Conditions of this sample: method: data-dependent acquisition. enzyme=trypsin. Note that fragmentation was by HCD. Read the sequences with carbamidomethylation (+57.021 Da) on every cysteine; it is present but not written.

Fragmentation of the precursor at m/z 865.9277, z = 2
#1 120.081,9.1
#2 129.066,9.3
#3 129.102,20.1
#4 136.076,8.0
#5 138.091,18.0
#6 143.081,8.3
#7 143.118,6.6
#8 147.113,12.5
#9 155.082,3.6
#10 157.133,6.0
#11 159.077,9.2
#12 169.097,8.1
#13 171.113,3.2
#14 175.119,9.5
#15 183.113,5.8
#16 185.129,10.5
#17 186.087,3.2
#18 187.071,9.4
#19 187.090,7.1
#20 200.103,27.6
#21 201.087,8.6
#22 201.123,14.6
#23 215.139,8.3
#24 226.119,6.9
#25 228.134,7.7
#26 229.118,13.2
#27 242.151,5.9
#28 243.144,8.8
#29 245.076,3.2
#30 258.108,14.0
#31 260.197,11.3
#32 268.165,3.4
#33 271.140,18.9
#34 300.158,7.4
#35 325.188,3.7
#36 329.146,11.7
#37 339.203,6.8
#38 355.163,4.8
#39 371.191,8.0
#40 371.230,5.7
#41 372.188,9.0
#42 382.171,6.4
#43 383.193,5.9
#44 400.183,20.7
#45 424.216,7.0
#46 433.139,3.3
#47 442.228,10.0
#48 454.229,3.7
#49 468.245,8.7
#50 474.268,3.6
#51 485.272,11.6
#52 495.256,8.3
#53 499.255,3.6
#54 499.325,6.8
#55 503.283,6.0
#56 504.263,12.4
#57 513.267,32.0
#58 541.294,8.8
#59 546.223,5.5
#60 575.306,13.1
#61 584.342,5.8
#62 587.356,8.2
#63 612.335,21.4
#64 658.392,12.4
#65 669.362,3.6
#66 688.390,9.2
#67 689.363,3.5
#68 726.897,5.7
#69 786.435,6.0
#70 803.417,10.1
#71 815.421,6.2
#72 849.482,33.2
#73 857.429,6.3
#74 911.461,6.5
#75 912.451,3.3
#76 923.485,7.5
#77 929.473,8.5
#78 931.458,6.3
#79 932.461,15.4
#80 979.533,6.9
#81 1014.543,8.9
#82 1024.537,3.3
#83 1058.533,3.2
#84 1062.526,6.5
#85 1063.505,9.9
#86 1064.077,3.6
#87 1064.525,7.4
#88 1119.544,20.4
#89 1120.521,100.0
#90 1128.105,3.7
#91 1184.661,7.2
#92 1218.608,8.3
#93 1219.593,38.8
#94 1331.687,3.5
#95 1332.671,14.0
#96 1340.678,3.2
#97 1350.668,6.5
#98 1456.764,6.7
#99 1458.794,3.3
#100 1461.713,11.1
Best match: AAGAELVGMEDLADQIK
Chance of being right: 0.90
PTMs: none; Elemental formula: C73H123N19O27S; Precursor error: -8.5 ppm; Share of listed intensity explained: 31%; Bonds covered: 10 of 16; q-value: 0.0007; Measured neutral mass: 1729.841 Da
Peak annotations: y1 at 147.11 | y2 at 260.20 | y4 at 503.28 | y10 at 1119.54 | y11 at 1218.61 | y12 at 1331.69 | b2 at 143.08 | b3 at 200.10 | b4 at 271.14 | b5 at 400.18 | b6 at 513.27 | b7 at 612.34 | b8 at 669.36 | y1-H2O at 129.10 | y3-NH3 at 371.23 | y4-H2O at 485.27 | b5-H2O at 382.17 | b6-H2O at 495.26 | a4 at 243.14 | a5 at 372.19 | a7 at 584.34 | precursor-NH3 2+ at 857.43 | int(GAE) at 258.11 | int(AGAE) at 329.15 | int(GAEL) at 371.19 | int(GMED) at 433.14